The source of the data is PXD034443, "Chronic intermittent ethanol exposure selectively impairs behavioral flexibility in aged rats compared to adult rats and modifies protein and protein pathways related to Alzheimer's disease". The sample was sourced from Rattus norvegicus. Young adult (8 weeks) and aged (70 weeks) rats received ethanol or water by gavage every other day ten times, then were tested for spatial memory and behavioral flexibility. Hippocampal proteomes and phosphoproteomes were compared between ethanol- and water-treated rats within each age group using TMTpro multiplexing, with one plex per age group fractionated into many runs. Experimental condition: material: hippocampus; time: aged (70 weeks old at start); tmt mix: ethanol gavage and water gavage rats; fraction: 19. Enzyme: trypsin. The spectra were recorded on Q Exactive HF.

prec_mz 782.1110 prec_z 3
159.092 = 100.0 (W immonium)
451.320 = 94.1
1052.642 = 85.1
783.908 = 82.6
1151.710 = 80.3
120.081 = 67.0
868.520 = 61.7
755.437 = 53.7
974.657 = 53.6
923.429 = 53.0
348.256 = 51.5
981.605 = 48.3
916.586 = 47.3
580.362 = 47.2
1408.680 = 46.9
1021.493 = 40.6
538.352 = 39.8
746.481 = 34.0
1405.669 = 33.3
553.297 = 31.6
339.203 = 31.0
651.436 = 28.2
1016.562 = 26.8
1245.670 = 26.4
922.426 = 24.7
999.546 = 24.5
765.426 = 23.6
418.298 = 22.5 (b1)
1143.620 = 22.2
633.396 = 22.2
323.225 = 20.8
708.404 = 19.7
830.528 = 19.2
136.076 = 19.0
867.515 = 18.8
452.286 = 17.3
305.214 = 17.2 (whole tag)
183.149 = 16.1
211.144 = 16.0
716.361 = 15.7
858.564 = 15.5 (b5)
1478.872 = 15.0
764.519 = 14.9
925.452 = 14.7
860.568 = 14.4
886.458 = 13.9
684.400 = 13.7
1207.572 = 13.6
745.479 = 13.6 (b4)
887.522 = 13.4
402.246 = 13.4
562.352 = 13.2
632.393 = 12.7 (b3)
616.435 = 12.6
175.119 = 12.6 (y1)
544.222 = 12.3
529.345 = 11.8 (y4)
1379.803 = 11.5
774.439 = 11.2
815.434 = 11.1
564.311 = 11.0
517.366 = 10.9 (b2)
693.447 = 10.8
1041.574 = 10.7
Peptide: [+304.2071]-LVDLLGWTQELQDLIQR - 90%
Calculated mass: 2343.3123 Da | Share of listed intensity explained: 11% | Protein match: Sirtuin 3 (Sirt3, A0A8I5XWT5) | Protein's organism: Rattus norvegicus